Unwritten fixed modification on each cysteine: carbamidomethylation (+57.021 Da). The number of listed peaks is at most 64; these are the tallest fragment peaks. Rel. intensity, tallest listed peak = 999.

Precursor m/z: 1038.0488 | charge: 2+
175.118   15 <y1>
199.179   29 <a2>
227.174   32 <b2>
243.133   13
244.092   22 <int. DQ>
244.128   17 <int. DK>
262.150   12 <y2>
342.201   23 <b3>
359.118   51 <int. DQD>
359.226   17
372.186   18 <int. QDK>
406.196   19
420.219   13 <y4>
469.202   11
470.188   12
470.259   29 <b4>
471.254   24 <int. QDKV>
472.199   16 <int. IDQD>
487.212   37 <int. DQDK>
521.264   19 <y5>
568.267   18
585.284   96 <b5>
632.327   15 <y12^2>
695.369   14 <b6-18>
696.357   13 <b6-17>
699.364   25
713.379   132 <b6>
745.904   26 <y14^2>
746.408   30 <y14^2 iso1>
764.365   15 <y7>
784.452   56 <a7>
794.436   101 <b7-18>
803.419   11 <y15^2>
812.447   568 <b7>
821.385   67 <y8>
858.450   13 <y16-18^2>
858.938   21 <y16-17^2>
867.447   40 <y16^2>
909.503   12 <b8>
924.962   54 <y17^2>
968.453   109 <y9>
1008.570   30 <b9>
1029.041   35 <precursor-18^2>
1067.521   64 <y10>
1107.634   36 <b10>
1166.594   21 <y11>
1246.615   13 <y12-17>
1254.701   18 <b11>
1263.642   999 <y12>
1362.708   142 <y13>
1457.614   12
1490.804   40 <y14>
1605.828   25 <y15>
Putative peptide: LIDQDKVPVVFGGWTSASR
P(correct): 99%
Alternatives: nothing close
Monoisotopic mass: 2074.0847 Da
Precursor mass error: -0.8 ppm
Explained intensity: 96%
Bond coverage: 15 of 18
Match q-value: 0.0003
Stretches of unproven order: G13-W14, S16-A17

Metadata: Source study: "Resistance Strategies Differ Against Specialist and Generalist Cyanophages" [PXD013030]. Experimental condition: organism: Synechococcus; treatment: cyanophage infection. Proteolysis was carried out with trypsin. Note that the data were acquired on Q Exactive with HCD fragmentation.